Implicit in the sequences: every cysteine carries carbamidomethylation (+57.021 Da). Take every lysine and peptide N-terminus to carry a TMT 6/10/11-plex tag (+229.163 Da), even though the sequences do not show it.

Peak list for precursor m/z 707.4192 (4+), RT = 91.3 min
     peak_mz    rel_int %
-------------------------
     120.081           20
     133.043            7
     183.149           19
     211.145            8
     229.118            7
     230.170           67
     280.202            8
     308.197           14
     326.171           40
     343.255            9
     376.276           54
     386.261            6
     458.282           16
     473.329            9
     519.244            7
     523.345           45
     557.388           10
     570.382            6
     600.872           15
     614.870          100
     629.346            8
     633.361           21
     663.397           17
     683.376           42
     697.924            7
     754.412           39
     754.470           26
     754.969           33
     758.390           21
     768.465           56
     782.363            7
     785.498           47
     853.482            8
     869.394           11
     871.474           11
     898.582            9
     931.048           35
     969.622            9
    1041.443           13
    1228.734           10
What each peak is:
y1	376.276
y2	523.345
y3	683.376
y4	754.412
y5	853.482
b1	343.255
b2	458.282
b4	629.346
b5	758.390
b6	871.474
b7	1228.734
b7^2	614.870
b8^2	663.397
b10^2	768.465
b13^2	931.048
internal-PI-28	183.149
internal-PI	211.145
internal-ID	229.118
internal-PPI	308.197
internal-PID	326.171
internal-PPIPID	633.361
immonium F	120.081
immonium C(cam)	133.043
tag ion	230.170
Ranked matches:
#1 LDGNEIKPPIPIDLVACFK (prob. 99%)
Modifications: only the fixed ones; Molecular formula: C122[13C]12H219N26[15N]3O34S; Theoretical neutral mass: 2825.6334 Da; Explained intensity: 75%; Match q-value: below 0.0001; Protein: Keratocan (Kera, O35367); Protein's organism: Mus musculus
Looks chimeric with: LTILDLALGDSGQYVCR, 3+, precursor 708.39. Ions: b3 557.388, y6 782.363, b5 785.498, y7 869.394, b6 898.582, b7 969.622, y9 1041.443

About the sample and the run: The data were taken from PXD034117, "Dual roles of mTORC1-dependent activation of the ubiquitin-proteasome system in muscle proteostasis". Species sampled: Mus musculus. Protein cleavage by trypsin. Data acquired on Q Exactive HF.